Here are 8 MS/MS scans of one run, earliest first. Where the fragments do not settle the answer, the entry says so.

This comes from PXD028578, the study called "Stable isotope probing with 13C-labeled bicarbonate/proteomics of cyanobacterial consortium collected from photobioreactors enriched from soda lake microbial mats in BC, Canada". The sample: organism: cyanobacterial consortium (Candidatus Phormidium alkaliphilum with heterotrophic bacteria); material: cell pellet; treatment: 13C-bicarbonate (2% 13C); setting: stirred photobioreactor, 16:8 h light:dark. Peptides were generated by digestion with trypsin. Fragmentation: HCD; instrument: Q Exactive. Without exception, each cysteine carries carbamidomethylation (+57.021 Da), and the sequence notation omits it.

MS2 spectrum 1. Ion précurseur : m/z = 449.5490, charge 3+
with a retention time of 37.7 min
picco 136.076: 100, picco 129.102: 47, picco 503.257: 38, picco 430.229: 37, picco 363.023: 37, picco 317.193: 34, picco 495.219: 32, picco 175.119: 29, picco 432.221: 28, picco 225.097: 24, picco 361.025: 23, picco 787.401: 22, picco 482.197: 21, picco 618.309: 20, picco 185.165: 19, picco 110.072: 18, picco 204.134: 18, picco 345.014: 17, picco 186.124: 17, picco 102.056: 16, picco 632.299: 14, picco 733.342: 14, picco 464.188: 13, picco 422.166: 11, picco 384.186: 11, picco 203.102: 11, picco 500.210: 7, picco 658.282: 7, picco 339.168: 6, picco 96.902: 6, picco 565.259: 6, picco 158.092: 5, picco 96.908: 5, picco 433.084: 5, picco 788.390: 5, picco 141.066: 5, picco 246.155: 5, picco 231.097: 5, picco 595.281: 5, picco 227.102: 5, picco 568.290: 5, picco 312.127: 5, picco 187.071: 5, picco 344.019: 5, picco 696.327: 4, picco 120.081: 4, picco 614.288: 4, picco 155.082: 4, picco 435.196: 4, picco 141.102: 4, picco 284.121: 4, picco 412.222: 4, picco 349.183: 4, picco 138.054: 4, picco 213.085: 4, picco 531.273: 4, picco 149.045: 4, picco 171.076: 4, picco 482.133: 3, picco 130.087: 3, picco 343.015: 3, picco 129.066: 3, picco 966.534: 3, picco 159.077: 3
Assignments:
y1 +R	175.12
y2 +A	246.16
y3 +A	317.19
y4 +D	432.22
y5 +A	503.26
y6 +E	632.30
y7 +T	733.34
b2 +SH	225.10
b3 +S	312.13
b5 +ST	500.21
y1-NH3	158.09
y6-H2O	614.29
b5-H2O	482.20
b6-H2O	595.28
b7-H2O	696.33
immonium E	102.06
immonium H	110.07
Putative IDs: {"SHSSTITEADAAR as its M+1 isotope": "near certain"}
PTMs: none
Share of listed intensity explained: 32%
Backbone bonds with an ion: 10 of 12

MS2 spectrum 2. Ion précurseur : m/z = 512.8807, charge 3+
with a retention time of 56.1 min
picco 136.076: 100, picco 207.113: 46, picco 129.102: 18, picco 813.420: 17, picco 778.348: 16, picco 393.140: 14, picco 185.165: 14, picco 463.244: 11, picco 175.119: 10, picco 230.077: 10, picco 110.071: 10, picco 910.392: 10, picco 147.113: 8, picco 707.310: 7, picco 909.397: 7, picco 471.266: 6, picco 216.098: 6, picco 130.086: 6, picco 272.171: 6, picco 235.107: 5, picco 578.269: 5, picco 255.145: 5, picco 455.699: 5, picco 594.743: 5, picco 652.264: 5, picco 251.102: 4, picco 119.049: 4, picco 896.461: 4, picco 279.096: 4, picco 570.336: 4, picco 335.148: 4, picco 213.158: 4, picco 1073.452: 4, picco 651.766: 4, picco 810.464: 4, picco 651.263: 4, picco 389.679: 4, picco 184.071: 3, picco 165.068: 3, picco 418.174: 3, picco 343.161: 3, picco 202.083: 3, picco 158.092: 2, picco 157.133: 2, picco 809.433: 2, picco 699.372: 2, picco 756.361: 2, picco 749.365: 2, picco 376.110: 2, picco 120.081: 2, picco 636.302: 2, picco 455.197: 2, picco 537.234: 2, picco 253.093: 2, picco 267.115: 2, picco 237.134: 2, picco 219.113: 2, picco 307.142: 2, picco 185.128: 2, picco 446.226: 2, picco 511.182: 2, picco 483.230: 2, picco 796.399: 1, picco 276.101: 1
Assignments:
y1 +K	147.11
y3 +CR	463.24
y4 +D	578.27
y5 +E	707.31
y6 +A	778.35
y6++	389.68
y7 +M	909.40
y7++	455.20
y10++ +NDY	651.26
b2 +AY	235.11
y1-H2O	129.10
y1-NH3	130.09
a2	207.11
int ND-CO	202.08
int ND	230.08
int DY-CO	251.10
int DY	279.10
int YND	393.14
immonium Y	136.08
y7++ M+1	455.70
y10++ M+1	651.77
y10++ M+2	652.26
Putative IDs: {"AYNDYMAEDCRK as its M+1 isotope": "near certain"}
PTMs: only the fixed ones
Share of listed intensity explained: 63%
Backbone bonds with an ion: 7 of 11

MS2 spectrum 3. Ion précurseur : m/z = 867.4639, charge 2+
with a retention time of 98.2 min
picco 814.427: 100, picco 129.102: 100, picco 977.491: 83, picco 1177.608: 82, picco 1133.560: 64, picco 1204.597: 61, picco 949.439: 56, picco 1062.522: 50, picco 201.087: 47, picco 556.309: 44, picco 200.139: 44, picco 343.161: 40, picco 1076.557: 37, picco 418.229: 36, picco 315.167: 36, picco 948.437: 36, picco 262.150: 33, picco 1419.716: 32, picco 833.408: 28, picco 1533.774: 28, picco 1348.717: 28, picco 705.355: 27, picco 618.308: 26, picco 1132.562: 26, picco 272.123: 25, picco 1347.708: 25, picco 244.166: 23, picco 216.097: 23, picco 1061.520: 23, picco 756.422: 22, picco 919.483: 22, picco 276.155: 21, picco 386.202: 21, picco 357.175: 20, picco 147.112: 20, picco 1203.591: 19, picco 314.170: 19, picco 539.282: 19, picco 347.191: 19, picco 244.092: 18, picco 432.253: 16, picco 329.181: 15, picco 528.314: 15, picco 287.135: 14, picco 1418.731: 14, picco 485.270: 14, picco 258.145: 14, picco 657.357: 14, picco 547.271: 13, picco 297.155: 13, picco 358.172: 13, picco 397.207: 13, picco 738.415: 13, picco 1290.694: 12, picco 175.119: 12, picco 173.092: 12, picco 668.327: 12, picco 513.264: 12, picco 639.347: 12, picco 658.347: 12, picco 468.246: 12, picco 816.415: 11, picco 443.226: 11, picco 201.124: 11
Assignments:
y1 +K	147.11
y2 +E	276.16
y3 +A	347.19
y4 +A	418.23
y5 +E	547.27
y6 +A	618.31
y8 +PV	814.43
y9 +Y	977.49
y10 +V	1076.56
y11 +T	1177.61
y12 +L	1290.69
y13 +G	1347.71
y15 +DA	1533.77
b2 +AK	200.14
b3 +D	315.17
b4 +A	386.20
b5 +G	443.23
b6 +L	556.31
b7 +T	657.36
b8 +V	756.42
b9 +Y	919.48
b13++	658.35
y1-H2O	129.10
y2-H2O	258.15
y3-H2O	329.18
b3-H2O	297.16
b6-NH3	539.28
b7-H2O	639.35
b8-H2O	738.42
a6	528.31
int AE-CO	173.09
int AE	201.09
int TV	201.12
int DAG	244.09
int AEA	272.12
int AEAA	343.16
int DAGL	357.18
int PVAE	397.21
int PVAEA	468.25
y13 M+1	1348.72
Putative IDs: {"AKDAGLTVYPVAEAAEK as its M+1 isotope": "near certain"}
PTMs: none
Share of listed intensity explained: 64%
Backbone bonds with an ion: 14 of 16

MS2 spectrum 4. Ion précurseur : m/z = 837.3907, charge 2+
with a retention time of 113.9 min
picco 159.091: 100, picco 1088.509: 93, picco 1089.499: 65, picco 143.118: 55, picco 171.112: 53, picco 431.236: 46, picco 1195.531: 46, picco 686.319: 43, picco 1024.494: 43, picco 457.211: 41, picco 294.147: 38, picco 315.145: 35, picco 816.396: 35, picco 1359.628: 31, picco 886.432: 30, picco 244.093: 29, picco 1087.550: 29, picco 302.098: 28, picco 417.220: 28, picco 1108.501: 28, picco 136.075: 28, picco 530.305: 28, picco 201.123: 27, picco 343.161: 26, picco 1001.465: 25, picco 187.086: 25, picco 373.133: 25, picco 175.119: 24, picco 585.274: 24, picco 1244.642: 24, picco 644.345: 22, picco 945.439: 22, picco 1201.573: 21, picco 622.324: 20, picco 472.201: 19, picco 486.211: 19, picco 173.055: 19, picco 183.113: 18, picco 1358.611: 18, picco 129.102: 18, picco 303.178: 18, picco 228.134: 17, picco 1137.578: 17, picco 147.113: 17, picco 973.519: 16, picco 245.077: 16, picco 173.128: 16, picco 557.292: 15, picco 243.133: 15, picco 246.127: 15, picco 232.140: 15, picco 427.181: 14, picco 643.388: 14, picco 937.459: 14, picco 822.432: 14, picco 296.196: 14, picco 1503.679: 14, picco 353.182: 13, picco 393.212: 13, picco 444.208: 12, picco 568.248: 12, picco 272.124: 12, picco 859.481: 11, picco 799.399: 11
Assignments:
y1 +K	147.11
y2 +M[Oxidation]	294.15
y3 +Y	457.21
y4 +Q	585.27
y5 +T	686.32
y6 +I	799.40
y7 +S	886.43
y8 +D	1001.47
y10 +LS	1201.57
b2 +VA	171.11
b3 +G	228.13
b4 +D	343.16
b5 +E	472.20
b11	1088.51
y1-H2O	129.10
y3-CH4SO	393.21
y4-NH3	568.25
y7-CH4SO	822.43
y8-CH4SO	937.46
y9-CH4SO	1024.49
y10-CH4SO	1137.58
a2	143.12
a5	444.21
int AGD	244.09
int GDE	302.10
int AGDE	373.13
immonium Y	136.08
Putative IDs: {"VAGDELSDSITQYM[Oxidation]K as its M+1 isotope": "near certain"}
PTMs: oxidation on M14
Share of listed intensity explained: 45%
Backbone bonds with an ion: 12 of 14

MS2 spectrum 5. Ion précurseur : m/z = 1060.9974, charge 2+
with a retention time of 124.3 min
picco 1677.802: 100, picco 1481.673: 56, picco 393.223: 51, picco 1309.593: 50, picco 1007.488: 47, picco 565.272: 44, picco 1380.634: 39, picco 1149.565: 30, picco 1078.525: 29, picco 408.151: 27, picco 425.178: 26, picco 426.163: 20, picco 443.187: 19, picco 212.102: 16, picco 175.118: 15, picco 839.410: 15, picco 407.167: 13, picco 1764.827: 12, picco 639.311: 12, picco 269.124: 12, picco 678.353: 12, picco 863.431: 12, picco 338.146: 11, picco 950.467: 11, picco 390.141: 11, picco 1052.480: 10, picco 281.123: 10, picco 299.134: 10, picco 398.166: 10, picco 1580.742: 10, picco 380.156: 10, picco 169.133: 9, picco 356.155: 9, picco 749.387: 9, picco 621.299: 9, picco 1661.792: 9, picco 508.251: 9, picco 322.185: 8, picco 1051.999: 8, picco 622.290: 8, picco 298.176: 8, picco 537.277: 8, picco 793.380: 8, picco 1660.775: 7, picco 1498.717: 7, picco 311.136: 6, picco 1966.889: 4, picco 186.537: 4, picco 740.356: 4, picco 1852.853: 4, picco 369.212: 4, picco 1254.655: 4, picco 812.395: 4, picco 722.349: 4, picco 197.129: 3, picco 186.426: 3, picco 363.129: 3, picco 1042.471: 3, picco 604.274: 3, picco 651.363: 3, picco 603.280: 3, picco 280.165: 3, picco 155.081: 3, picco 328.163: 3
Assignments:
y1 +R	175.12
y2 +F	322.19
y3 +A	393.22
y4 +D	508.25
y5 +G	565.27
y6 +I	678.35
y7 +A	749.39
y8 +N	863.43
y9 +S	950.47
y10 +G	1007.49
y11 +A	1078.53
y12 +A	1149.57
y13 +C	1309.59
y14 +A	1380.63
y15 +T	1481.67
y16 +V	1580.74
y17 +P	1677.80
y17++	839.41
y18 +S	1764.83
b2 +GP	155.08
b3 +N	269.12
b4 +S	356.16
b5 +S	443.19
b7 +PV	639.31
b8 +T	740.36
b11 +ACA	1042.47
y17-NH3	1660.78
b4-H2O	338.15
b5-H2O	425.18
b5-NH3	426.16
b7-H2O	621.30
b8-H2O	722.35
b9-H2O	793.38
a4	328.16
int PV-CO	169.13
int PV	197.13
int PN	212.10
int PVT-H2O	280.17
int PNS-H2O	281.12
int PVT	298.18
int PNS	299.13
int PVTA	369.21
y17-NH3 M+1	1661.79
Putative IDs: {"GPNSSPVTACAAGSNAIGDAFR as its M+1 isotope": "near certain"}
PTMs: only the fixed ones
Share of listed intensity explained: 83%
Backbone bonds with an ion: 20 of 21

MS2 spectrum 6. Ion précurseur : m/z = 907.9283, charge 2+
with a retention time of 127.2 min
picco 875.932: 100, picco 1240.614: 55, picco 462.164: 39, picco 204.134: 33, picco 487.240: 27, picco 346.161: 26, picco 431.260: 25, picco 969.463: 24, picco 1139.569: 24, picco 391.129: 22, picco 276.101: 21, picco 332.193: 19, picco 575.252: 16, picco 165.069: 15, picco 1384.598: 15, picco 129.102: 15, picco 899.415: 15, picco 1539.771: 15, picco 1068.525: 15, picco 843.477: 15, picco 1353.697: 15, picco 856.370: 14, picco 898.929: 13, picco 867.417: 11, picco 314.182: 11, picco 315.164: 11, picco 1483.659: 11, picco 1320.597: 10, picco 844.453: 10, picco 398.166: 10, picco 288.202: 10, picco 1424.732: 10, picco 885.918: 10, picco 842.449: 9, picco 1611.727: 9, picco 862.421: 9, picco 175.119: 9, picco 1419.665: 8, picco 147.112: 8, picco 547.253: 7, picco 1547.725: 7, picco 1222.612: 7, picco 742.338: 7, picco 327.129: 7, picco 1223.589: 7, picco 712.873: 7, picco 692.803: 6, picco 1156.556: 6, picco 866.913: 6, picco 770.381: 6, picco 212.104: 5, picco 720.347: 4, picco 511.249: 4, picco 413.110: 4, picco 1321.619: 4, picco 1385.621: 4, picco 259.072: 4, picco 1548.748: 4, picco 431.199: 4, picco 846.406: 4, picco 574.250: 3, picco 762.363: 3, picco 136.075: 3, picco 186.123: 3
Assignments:
y1 +K	147.11
y2 +G	204.13
y3 +Q	332.19
y4 +V	431.26
y7 +SSD[Cation:Na]	742.34
y8 +N	856.37
y9 +I	969.46
y10 +V	1068.53
y11 +A	1139.57
y12 +T	1240.61
y13 +I	1353.70
y14 +A	1424.73
y14++	712.87
y15 +D	1539.77
y15++	770.38
b2 +M[Oxidation]Q	276.10
b3 +D	391.13
b4 +A	462.16
b5 +I	575.25
b8 +TAV	846.41
b13	1384.60
b14 +V	1483.66
b15 +Q	1611.73
y1-H2O	129.10
y2-H2O	186.12
y3-H2O	314.18
y3-NH3	315.16
y12-H2O	1222.61
y12-NH3	1223.59
b2-CH4SO	212.10
b2-NH3	259.07
b3-CH4SO	327.13
b4-CH4SO	398.17
b5-CH4SO	511.25
b13-CH4SO	1320.60
b14-CH4SO	1419.67
b15-CH4SO	1547.73
a5	547.25
parent-CH4SO++	875.93
parent-H2O++	898.93
parent-NH3++	899.42
Putative IDs: {"M[Oxidation]QDAITAVINSSDVQGK and a sodium ion in place of a proton (+21.982 Da), position not fixed by the fragments": "very likely"}

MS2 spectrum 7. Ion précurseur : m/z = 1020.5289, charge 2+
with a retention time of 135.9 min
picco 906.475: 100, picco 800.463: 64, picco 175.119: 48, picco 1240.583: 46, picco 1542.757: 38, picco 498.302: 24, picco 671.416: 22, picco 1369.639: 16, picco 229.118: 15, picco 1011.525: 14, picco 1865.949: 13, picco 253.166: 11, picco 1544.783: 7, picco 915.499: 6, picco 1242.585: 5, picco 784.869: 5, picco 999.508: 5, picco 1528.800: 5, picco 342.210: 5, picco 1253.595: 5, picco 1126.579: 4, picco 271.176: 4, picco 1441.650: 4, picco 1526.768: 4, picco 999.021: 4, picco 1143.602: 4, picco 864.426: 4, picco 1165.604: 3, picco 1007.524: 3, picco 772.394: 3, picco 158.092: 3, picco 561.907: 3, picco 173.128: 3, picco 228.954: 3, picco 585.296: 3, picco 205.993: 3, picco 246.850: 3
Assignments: -
Putative IDs: not identified

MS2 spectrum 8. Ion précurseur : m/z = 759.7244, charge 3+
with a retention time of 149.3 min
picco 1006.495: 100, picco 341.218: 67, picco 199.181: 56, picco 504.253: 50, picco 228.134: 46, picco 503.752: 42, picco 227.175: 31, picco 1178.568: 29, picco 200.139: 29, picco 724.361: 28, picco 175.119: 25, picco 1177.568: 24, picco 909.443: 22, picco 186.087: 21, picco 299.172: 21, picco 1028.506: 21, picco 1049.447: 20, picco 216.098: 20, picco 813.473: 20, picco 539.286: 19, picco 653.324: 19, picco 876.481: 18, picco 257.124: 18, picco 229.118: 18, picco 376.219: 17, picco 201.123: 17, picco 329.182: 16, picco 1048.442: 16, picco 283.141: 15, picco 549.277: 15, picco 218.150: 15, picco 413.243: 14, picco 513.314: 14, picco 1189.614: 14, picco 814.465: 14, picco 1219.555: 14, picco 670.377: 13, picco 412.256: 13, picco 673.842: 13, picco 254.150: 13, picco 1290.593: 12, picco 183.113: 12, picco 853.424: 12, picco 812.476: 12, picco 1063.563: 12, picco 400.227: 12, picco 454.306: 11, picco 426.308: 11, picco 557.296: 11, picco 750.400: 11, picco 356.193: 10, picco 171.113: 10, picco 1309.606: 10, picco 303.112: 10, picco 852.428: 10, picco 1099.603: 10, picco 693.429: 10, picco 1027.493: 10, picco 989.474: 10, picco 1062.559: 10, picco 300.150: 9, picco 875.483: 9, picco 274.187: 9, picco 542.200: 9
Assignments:
y2 +AK	218.15
y4 +SA	376.22
y5 +Y	539.29
y6 +N	653.32
y7 +A	724.36
y8 +Q	852.43
y9 +G	909.44
y10 +P	1006.50
y10++	503.75
y12 +GN	1177.57
b2 +II	227.18
b3 +N	341.22
b4 +I	454.31
y2-H2O	200.14
y2-NH3	201.12
y10-NH3	989.47
y13-H2O	1290.59
b7-H2O	693.43
a2	199.18
a4	426.31
int VA	171.11
int GQ	186.09
int IN	228.13
int AGQ	257.12
int PGQ	283.14
int NIA	299.17
int MGN	303.11
int ASVA	329.18
int VAGQ	356.19
int INIA	412.26
y10++ M+1	504.25
y12 M+1	1178.57
Putative IDs: {"IINIASVAGQMGNPGQANYSAAK as its M+2 isotope": "near certain"}
PTMs: none
Share of listed intensity explained: 65%
Backbone bonds with an ion: 12 of 22